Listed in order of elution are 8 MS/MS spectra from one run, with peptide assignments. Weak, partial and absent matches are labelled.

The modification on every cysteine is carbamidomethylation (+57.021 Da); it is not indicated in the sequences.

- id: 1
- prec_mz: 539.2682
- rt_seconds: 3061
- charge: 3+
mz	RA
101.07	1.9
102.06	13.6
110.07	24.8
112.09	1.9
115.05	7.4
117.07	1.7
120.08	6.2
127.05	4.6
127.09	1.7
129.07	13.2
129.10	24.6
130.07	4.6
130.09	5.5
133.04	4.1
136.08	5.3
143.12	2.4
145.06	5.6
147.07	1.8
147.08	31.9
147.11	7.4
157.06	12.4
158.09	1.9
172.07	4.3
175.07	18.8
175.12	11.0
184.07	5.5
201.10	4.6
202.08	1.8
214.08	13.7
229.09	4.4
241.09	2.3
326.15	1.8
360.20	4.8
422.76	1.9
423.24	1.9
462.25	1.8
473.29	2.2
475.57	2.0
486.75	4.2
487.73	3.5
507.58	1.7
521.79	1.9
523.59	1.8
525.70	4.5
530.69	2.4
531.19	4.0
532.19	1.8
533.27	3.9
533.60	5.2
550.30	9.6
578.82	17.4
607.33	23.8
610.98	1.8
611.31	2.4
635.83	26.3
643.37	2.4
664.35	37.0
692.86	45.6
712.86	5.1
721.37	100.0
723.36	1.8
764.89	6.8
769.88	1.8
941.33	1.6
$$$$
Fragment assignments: 175.12 = y1 +R; 360.20 = y3 +GQ; 473.29 = y4 +L; 521.79 = y10^2+; 550.30 = y11^2+ +G; 578.82 = y12^2+ +G; 607.33 = y13^2+ +G; 635.83 = y14^2+ +G; 664.35 = y15^2+ +G; 692.86 = y16^2+ +G; 721.37 = y17^2+ +G; 764.89 = y18^2+ +S; 175.07 = b2 +SS; 158.09 = y1-NH3; 712.86 = y17-NH3^2+; 157.06 = b2-H2O; 214.08 = b3-H2O; 147.08 = a2; 533.27 = prec-H2O^3+; 533.60 = prec-NH3^3+; 115.05 = internal-GG; 117.07 = internal-SG-CO; 127.05 = internal-SG-H2O; 145.06 = internal-SG; 172.07 = internal-GGG; 184.07 = internal-SGG-H2O; 202.08 = internal-SGG; 229.09 = internal-GGGG; 101.07 = imm Q; 102.06 = imm E; 112.09 = imm R-NH3
Call: SSGGGGGGGGGREGLLGQR (99%)
Calculated mass: 1614.7822 Da | Mass error: +0.3 ppm | Source protein: Monofunctional C1-tetrahydrofolate synthase, mitochondrial (MTHFD1L, Q6UB35) | Location: 32-50

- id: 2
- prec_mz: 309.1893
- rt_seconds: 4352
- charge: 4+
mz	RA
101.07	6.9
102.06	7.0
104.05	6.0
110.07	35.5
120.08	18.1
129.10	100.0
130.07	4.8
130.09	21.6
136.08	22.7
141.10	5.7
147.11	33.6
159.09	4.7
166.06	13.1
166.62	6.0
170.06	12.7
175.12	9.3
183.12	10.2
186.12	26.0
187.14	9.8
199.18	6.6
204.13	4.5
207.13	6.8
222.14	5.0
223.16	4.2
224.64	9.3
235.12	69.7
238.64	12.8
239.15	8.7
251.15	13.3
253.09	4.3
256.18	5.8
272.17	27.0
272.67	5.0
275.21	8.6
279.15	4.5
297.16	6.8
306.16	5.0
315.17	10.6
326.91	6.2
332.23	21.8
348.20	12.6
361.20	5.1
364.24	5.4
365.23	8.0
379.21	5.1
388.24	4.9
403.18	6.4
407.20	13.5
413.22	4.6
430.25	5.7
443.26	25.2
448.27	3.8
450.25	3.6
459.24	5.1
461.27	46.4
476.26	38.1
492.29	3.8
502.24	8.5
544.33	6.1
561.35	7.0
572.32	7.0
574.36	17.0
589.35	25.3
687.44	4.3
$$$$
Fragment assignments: 147.11 = y1 +K; 275.21 = y2 +K; 332.23 = y3 +G; 166.62 = y3^2+; 461.27 = y4 +E; 574.36 = y5 +I; 687.44 = y6 +L; 388.24 = y10^3+; 306.16 = b3 +APH; 129.10 = y1-H2O; 130.09 = y1-NH3; 443.26 = y4-H2O; 222.14 = y4-H2O^2+; 141.10 = a2; 297.16 = internal-EGK-H2O; 315.17 = internal-EGK; 348.20 = internal-PHL; 379.21 = internal-HLQ; 476.26 = internal-PHLQ; 492.29 = internal-HLQL; 589.35 = internal-PHLQL; 101.07 = imm Q; 102.06 = imm E; 110.07 = imm H
Call: APHLQLIEGKK (99%)
Calculated mass: 1232.7241 Da | Mass error: +3.2 ppm | Source protein: Band 4.1-like protein 2 (EPB41L2, O43491) | Location: 602-612

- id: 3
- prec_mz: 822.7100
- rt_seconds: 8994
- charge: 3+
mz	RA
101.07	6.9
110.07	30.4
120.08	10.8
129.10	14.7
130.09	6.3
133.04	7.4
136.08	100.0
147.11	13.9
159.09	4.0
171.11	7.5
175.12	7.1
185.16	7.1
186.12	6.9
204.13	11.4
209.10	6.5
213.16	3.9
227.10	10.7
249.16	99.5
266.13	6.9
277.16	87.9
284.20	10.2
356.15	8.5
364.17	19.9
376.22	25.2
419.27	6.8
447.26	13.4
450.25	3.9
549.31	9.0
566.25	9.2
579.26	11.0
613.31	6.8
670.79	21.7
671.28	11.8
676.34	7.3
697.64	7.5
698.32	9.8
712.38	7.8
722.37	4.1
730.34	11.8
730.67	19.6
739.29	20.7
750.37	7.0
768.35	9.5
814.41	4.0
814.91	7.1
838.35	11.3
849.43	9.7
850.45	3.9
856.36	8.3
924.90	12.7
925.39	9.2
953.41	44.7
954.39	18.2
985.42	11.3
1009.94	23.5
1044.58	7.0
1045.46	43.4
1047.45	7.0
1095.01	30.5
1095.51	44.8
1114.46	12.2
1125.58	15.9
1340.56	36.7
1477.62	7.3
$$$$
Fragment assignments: 147.11 = y1 +K; 204.13 = y2 +G; 364.17 = y3 +C; 579.26 = y5 +SQ; 739.29 = y6 +C; 838.35 = y7 +V; 985.42 = y8 +F; 1114.46 = y9 +E; 1340.56 = y11 +PE; 670.79 = y11^2+; 1477.62 = y12 +H; 856.36 = y14^2+ +AY; 924.90 = y15^2+ +H; 953.41 = y16^2+ +G; 1009.94 = y17^2+ +L; 1045.46 = y18^2+ +A; 1095.01 = y19^2+ +V; 730.34 = y19^3+; 277.16 = b2 +YL; 376.22 = b3 +V; 447.26 = b4 +A; 1125.58 = b10; 676.34 = b12^2+ +PE; 814.41 = b14^2+ +EF; 129.10 = y1-H2O; 130.09 = y1-NH3; 186.12 = y2-H2O; 249.16 = a2; 419.27 = a4; 171.11 = internal-VA; 185.16 = internal-LV-CO; 209.10 = internal-HA; 213.16 = internal-LV; 227.10 = internal-PE; 266.13 = internal-GHA; 284.20 = internal-LVA; 356.15 = internal-PEE; 101.07 = imm Q; 110.07 = imm H; 120.08 = imm F; 133.04 = imm C(cam); 136.08 = imm Y; 730.67 = y19^3+ 13C; 814.91 = b14^2+ 13C; 1095.51 = y19^2+ 13C
Call: YLVALGHAYHPEEFVCSQCGK selected as M+1 (90%)
Calculated mass: 2464.1304 Da | Source protein: PDZ and LIM domain protein 7 (PDLIM7, Q9NR12) | Location: 293-313

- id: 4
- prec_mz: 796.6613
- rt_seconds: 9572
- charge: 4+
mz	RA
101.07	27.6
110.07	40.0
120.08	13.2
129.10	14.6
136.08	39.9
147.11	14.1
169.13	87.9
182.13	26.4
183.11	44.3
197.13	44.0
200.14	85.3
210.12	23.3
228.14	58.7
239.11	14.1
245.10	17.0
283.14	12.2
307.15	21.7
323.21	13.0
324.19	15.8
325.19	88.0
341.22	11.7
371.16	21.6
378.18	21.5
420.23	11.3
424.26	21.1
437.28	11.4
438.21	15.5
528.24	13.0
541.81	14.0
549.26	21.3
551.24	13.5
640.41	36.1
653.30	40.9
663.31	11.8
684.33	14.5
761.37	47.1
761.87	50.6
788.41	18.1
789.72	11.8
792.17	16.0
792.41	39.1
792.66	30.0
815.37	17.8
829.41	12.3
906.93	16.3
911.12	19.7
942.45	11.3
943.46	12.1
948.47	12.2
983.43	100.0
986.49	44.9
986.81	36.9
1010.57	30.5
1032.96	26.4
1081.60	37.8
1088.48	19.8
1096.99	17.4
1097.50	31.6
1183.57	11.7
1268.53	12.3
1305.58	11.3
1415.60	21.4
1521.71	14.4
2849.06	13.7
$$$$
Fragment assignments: 147.11 = y1 +K; 307.15 = y2 +C; 378.18 = y3 +A; 1097.50 = y9; 549.26 = y9^2+; 663.31 = y11^2+ +LD; 1521.71 = y13 +PV; 761.37 = y13^2+; 906.93 = y16^2+ +GYA; 942.45 = y17^2+ +A; 1183.57 = y22^2+; 948.47 = y26^3+; 228.14 = b2 +QV; 341.22 = b3 +I; 129.10 = y1-H2O; 210.12 = b2-H2O; 323.21 = b3-H2O; 324.19 = b3-NH3; 437.28 = b4-NH3; 541.81 = b10-H2O^2+; 101.07 = a1; 200.14 = a2; 792.41 = prec-NH3^4+; 283.14 = internal-PGQ; 110.07 = imm H; 136.08 = imm Y; 761.87 = y13^2+ 13C; 792.66 = prec-NH3^4+ 13C
Call: QVIILNHPGQISAGYAPVLDCHTAHIACK (90%)
Calculated mass: 3182.6117 Da | Mass error: +1.4 ppm | Source protein: Elongation factor 1-alpha 1 (EEF1A1, P68104) | Location: 343-371

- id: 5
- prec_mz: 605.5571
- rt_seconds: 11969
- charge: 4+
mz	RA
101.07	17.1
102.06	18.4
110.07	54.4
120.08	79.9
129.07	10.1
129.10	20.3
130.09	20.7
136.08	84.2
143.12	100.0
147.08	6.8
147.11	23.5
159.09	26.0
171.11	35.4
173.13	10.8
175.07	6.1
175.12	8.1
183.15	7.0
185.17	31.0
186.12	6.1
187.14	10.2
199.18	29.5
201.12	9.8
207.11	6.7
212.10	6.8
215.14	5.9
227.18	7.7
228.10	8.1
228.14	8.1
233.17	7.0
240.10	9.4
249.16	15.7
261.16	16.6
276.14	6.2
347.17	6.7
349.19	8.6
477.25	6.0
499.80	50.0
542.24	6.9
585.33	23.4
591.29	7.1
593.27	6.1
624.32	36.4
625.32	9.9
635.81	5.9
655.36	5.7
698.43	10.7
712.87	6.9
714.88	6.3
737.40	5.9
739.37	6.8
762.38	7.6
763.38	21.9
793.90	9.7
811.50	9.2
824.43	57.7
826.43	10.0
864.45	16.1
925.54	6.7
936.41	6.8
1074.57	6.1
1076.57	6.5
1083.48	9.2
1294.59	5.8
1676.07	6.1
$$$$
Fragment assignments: 147.11 = y1 +K; 349.19 = y3 +AM; 477.25 = y4 +Q; 624.32 = y5 +F; 737.40 = y6 +L; 824.43 = y7 +S; 171.11 = b2 +AV; 763.38 = b7; 129.10 = y1-H2O; 130.09 = y1-NH3; 143.12 = a2; 173.13 = internal-VT-CO; 187.14 = internal-TI-CO; 201.12 = internal-VT; 215.14 = internal-TI; 276.14 = internal-FQ; 347.17 = internal-FQA; 101.07 = imm Q; 102.06 = imm E; 120.08 = imm F; 136.08 = imm Y
Call: AVTGYRDPYTEQTISLFQAMK (90%)
Calculated mass: 2418.1889 Da | Mass error: +4.3 ppm | Source protein: Plectin (PLEC, Q15149) | Location: 3904-3924

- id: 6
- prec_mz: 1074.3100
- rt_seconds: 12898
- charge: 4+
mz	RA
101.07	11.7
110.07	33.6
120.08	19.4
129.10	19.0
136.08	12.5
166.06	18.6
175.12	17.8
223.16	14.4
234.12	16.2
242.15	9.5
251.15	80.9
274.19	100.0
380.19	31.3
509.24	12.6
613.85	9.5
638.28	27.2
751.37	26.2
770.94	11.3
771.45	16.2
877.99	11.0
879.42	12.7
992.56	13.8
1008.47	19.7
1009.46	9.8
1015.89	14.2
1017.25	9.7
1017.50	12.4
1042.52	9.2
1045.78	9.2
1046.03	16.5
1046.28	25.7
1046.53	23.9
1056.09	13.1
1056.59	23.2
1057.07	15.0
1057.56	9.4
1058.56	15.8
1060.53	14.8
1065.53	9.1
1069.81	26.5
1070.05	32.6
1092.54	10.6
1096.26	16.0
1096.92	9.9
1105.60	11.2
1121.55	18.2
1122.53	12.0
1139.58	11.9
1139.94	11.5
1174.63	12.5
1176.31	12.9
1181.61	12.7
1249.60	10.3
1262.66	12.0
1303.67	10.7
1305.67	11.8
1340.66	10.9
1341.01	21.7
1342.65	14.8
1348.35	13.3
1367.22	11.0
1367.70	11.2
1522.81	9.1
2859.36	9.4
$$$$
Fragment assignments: 175.12 = y1 +R; 274.19 = y2 +V; 613.85 = y11^2+; 770.94 = y14^2+ +VSK; 877.99 = y16^2+ +VD; 1056.09 = y19^2+ +QID; 1105.60 = y20^2+ +V; 1522.81 = y27^2+; 1181.61 = y31^3+; 1348.35 = y35^3+; 1045.78 = y36^4+ +H; 251.15 = b2 +LH; 380.19 = b3 +E; 509.24 = b4 +E; 638.28 = b5 +E; 751.37 = b6 +I; 879.42 = b7 +Q; 1008.47 = b8 +E; 1121.55 = b9 +L; 1249.60 = b10 +Q; 1042.52 = b17^2+; 1340.66 = b35^3+; 223.16 = a2; 1069.81 = prec-NH3^4+; 242.15 = internal-IQ; 101.07 = imm Q; 110.07 = imm H; 1046.03 = y36^4+ 13C; 1046.28 = y36^4+ 13C2; 1046.53 = y36^4+ 13C3; 1056.59 = y19^2+ 13C; 1070.05 = prec-NH3^4+ 13C
Call: LHEEEIQELQAQIQEQHVQIDVDVSKPDLTAALRDVR selected as M+1 (80%)

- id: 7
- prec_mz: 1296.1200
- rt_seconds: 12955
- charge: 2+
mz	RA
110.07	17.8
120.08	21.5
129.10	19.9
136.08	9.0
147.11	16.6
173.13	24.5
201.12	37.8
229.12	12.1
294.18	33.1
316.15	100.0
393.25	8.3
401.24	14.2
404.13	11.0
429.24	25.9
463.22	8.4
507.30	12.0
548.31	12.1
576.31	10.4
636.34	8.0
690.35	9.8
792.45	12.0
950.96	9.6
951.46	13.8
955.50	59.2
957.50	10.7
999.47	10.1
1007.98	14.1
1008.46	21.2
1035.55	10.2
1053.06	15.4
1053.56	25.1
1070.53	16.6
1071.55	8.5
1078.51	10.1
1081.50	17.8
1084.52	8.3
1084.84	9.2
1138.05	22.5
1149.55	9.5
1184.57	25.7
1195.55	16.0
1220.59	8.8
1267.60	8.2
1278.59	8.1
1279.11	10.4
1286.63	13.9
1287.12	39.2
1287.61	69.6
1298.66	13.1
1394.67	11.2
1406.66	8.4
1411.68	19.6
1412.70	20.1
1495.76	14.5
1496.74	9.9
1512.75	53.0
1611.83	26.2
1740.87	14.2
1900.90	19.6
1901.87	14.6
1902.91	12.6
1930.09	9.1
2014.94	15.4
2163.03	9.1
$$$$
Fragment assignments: 147.11 = y1 +K; 294.18 = y2 +F; 393.25 = y3 +V; 507.30 = y4 +N; 636.34 = y5 +E; 792.45 = y6 +R; 955.50 = y7 +Y; 1070.53 = y8 +D; 1184.57 = y9 +N; 1411.68 = y11 +NL; 1512.75 = y12 +T; 1611.83 = y13 +V; 1740.87 = y14 +E; 1900.90 = y15 +C; 950.96 = y15^2+; 2014.94 = y16 +N; 1007.98 = y16^2+; 1081.50 = y17^2+ +F; 1138.05 = y18^2+ +L; 1195.55 = y19^2+ +D; 201.12 = b2 +SL; 316.15 = b3 +D; 429.24 = b4 +L; 576.31 = b5 +F; 690.35 = b6 +N; 1406.66 = b12; 129.10 = y1-H2O; 1394.67 = y11-NH3; 999.47 = y16-NH3^2+; 173.13 = a2; 401.24 = a4; 548.31 = a5; 1286.63 = prec-H2O^2+; 1287.12 = prec-NH3^2+; 229.12 = internal-LD; 404.13 = internal-NCE; 120.08 = imm F; 136.08 = imm Y; 951.46 = y15^2+ 13C; 1287.61 = prec-NH3^2+ 13C
Call: SLDLFNCEVTNLNDYRENVFK selected as M+1 (90%)
Calculated mass: 2589.2170 Da | Source protein: Acidic leucine-rich nuclear phosphoprotein 32 family member A (ANP32A, P39687) | Location: 117-137

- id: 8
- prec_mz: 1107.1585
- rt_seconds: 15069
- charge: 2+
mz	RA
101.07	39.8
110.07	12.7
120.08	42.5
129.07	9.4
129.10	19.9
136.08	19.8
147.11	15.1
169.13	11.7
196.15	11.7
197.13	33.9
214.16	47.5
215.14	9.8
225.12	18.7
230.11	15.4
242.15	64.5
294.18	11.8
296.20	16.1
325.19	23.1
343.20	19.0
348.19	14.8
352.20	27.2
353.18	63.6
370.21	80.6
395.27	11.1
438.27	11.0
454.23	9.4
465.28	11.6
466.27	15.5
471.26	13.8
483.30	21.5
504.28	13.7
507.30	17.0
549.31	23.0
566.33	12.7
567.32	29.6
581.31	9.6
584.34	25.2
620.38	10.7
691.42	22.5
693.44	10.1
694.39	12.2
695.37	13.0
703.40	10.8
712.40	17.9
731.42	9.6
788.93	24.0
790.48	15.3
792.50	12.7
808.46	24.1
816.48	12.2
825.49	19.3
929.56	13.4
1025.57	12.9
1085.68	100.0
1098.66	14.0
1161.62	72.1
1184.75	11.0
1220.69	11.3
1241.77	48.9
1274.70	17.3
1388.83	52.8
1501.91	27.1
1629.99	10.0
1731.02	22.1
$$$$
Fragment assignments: 147.11 = y1 +K; 294.18 = y2 +F; 507.30 = y4 +NV; 620.38 = y5 +L; 691.42 = y6 +A; 790.48 = y7 +V; 1085.68 = y10 +PVV; 1184.75 = y11 +V; 1241.77 = y12 +G; 1388.83 = y13 +F; 1501.91 = y14 +L; 1629.99 = y15 +Q; 1731.02 = y16 +T; 242.15 = b2 +QI; 370.21 = b3 +Q; 483.30 = b4 +I; 584.34 = b5 +T; 712.40 = b6 +Q; 825.49 = b7 +L; 129.10 = y1-H2O; 225.12 = b2-NH3; 352.20 = b3-H2O; 353.18 = b3-NH3; 465.28 = b4-H2O; 466.27 = b4-NH3; 566.33 = b5-H2O; 567.32 = b5-NH3; 694.39 = b6-H2O; 695.37 = b6-NH3; 808.46 = b7-NH3; 101.07 = a1; 214.16 = a2; 1098.66 = prec-NH3^2+; 169.13 = internal-VP-CO; 197.13 = internal-VP; 215.14 = internal-IT; 230.11 = internal-TQ; 296.20 = internal-VPV; 325.19 = internal-QIT-H2O; 343.20 = internal-QIT; 395.27 = internal-VPVV; 471.26 = internal-QITQ; 120.08 = imm F
Call: QIQITQLFGVPVVVALNVFK (99%)
Calculated mass: 2212.2984 Da | Mass error: +1.8 ppm | Source protein: Monofunctional C1-tetrahydrofolate synthase, mitochondrial (MTHFD1L, Q6UB35) | Location: 784-803

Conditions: Origin (species): Homo sapiens. Sample details: material: cells; extract: HLA class I bound peptides (immunoprecipitation); fraction: SCX fraction 3. Peptide fragmentation: HCD.